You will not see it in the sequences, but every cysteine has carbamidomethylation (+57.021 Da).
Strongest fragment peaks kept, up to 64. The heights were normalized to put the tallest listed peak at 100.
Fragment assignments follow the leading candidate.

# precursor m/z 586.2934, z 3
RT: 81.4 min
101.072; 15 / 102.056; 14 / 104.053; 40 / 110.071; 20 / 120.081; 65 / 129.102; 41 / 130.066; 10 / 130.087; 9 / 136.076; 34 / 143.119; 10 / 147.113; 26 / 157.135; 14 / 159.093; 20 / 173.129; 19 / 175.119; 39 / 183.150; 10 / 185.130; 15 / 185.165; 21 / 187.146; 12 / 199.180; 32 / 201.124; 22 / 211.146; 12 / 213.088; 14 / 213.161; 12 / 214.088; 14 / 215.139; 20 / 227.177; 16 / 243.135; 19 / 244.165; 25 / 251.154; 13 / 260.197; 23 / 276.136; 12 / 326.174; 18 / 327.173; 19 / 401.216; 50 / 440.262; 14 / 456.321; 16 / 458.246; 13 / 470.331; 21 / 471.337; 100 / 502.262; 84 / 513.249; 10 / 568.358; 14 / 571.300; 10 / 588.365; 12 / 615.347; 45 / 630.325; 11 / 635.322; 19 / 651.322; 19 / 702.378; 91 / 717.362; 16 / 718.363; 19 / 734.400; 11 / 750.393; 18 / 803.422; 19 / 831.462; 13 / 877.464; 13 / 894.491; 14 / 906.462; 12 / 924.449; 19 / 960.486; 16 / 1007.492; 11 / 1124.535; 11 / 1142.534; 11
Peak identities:
175.119: y1 +R
401.216: y3 +PE
502.262: y4 +T
615.347: y5 +I
702.378: y6 +S
1007.492: y9 +SSM
651.322: b5
750.393: b6 +V
924.449: b8 +SS
1142.534: b10 +MS
718.363: b13-H2O^2
102.056: imm E
104.053: imm M
120.081: imm F
ID: KFDM[+15.9949]IVSSMSITPER
How sure: good, 95%
Close rivals: KFDMIVSSM[+15.9949]SITPER [speculative, 5%]
Modified residues: oxidation on M4
Chemical formula: C75H125N19O25S2
Calculated mass: 1755.8535 Da
Bonds covered: 8 of 14
Order not shown by the fragments: K1-I5, P13-E14

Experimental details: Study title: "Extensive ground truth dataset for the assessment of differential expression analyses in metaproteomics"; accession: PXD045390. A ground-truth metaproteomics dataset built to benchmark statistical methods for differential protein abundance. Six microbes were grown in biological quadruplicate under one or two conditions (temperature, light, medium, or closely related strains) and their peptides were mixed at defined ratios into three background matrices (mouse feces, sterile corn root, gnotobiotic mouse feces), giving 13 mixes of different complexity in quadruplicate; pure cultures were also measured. Peptides were produced with trypsin as the protease. Note that the data were acquired on Orbitrap Exploris 480 with HCD fragmentation.